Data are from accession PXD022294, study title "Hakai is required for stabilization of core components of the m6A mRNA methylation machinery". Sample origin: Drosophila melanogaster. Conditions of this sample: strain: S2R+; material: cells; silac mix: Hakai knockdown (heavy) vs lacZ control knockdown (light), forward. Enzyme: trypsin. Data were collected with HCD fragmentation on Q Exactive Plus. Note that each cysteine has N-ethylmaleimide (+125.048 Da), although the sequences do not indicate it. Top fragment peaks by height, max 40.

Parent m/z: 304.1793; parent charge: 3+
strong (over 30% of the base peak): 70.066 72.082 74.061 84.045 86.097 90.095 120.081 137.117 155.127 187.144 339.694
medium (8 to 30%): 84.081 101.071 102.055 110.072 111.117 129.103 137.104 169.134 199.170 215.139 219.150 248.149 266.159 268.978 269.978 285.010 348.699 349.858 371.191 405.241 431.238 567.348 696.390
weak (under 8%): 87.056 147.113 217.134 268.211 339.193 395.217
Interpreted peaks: 155.127 -> y1 +K(+8); 431.238 -> y3 +FE; 567.348 -> y4 +K(+8); 696.390 -> y5 +E; 348.699 -> y5++; 405.241 -> y6++ +I; 215.139 -> b2 +TI; 137.117 -> y1-H2O; 266.159 -> y2-H2O; 339.694 -> y5-H2O++; 74.061 -> a1; 187.144 -> a2; 84.045 -> immonium E-H2O; 86.097 -> immonium L/I; 102.055 -> immonium E; 120.081 -> immonium F
First choice: TIEK(+8)FEK(+8)
Reliability: confident
Mods: a heavy SILAC label on K4 and a heavy SILAC label on K7; Elemental formula: C29[13C]12H67N5[15N]4O13; Precursor error: +2.0 ppm; Cleavages seen: 5 of 6; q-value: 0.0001; Precursor neutral mass: 909.516 Da